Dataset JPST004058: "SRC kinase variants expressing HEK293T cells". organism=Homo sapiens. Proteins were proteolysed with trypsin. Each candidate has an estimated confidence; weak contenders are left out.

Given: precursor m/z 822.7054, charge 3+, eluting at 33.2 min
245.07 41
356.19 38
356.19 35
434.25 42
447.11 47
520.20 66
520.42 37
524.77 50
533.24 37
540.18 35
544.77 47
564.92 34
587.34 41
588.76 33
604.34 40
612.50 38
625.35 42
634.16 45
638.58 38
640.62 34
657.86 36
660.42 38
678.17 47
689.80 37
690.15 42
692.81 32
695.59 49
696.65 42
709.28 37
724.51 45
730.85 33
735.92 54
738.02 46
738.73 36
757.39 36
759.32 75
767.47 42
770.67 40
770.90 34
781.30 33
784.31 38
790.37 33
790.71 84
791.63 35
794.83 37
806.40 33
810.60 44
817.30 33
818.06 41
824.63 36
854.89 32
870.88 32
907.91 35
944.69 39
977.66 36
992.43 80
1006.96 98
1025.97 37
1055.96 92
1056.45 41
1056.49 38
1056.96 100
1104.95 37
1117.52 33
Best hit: VGAGAGAAPFREVDEIS(ph)PEDDQR
Est. probability: 60%
Matched peaks:
  533.24 y4
  759.32 y6
  520.20 y8 2+
  1055.96 y18 2+
  356.19 b5
  770.90 b16 2+
  1006.96 y18-H3PO4 2+